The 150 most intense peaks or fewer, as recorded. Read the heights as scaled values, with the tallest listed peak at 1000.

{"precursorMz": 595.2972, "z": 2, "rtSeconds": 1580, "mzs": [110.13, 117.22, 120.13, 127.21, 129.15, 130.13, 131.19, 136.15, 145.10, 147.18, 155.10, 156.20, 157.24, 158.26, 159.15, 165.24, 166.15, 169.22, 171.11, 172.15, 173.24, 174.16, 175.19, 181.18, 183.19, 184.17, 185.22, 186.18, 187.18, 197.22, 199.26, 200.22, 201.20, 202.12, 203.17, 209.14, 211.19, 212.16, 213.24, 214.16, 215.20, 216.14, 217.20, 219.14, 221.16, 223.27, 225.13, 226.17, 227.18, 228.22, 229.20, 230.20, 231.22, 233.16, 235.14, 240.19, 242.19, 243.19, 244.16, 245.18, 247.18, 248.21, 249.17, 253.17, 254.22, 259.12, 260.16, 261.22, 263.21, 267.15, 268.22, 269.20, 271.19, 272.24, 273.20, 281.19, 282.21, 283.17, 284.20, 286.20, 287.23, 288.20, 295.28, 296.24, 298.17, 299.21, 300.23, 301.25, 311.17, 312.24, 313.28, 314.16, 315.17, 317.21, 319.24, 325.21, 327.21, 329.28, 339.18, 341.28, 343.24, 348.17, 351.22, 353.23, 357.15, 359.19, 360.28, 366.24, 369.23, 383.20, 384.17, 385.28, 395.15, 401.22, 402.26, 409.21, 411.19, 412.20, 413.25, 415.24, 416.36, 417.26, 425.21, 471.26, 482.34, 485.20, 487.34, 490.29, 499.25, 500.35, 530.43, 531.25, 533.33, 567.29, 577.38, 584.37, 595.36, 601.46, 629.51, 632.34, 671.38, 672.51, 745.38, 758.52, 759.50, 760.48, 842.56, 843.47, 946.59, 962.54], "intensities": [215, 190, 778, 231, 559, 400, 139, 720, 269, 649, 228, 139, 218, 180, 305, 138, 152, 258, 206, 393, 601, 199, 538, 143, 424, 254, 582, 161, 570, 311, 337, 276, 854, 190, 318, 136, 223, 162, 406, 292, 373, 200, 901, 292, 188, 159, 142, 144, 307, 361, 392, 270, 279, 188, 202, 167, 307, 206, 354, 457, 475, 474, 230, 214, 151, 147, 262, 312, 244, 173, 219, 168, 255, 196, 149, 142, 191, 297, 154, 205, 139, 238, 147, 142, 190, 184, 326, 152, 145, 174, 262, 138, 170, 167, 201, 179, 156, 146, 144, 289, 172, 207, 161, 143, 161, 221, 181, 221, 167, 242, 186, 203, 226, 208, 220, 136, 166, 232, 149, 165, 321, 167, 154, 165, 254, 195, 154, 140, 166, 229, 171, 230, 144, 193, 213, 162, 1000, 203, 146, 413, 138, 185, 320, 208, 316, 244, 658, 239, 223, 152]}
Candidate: MDTPLTDLQR
Conf.: 90%
Mods: none
Chemical formula: C49H84N14O18S
Monoisotopic mass: 1188.5809 Da
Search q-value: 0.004
From protein: Cell division cycle 5-like protein (LOC552527, A0A7M7RAG4)
Protein's organism: Apis mellifera
Observed mass: 1188.580 Da
Cleavage: one end was not made by the enzyme
Order not fixed by the main ion series: M1-D2, L8-Q9
Matched peaks: 175.19 (y1+ +R) | 416.36 (y3+ +LQ) | 531.25 (y4+ +D) | 632.34 (y5+ +T) | 745.38 (y6+ +L) | 842.56 (y7+ +P) | 247.18 (b2+ +MD) | 348.17 (b3+ +T) | 229.20 (b2-H2O+) | 219.14 (a2+) | 843.47 (y7+ isotope)

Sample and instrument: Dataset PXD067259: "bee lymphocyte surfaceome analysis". In terms of species, the sample is from Apis mellifera. Sample details: material: hemocytes; extract: cell-surface tryptic shaving peptides. enzyme=trypsin. For these measurements the instrument was Orbitrap Exploris 240 and fragmentation was done by HCD. Fragment tolerance: 0.5 m/z.